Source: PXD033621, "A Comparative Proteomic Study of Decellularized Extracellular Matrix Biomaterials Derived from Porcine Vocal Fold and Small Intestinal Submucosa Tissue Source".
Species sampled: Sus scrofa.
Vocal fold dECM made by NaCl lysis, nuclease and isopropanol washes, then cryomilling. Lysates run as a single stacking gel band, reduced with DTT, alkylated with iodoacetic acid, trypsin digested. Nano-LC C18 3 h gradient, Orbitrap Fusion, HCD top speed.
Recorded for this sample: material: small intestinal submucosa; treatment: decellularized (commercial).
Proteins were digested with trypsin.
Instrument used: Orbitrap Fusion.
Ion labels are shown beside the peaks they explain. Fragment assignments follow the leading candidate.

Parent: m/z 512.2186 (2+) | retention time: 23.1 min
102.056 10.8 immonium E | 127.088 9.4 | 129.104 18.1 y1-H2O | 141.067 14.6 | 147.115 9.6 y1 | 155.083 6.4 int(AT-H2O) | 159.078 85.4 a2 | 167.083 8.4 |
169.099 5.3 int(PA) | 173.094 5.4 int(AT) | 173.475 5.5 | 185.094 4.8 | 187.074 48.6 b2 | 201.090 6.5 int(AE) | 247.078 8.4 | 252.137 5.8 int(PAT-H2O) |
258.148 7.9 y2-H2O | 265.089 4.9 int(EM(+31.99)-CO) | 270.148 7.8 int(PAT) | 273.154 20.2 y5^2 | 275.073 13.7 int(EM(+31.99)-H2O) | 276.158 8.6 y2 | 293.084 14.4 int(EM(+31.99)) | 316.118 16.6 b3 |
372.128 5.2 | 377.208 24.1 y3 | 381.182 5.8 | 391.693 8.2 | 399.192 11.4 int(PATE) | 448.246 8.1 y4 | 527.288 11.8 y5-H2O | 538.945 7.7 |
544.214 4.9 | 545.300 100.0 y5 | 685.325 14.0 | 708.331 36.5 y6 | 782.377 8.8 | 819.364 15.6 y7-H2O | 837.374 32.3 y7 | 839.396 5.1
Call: DAEM(+31.99)PATEK (prob. 90%)
Cleavages seen: 7 of 8; Neutral mass: 1022.423 Da; Residues the ladder does not order: D1-A2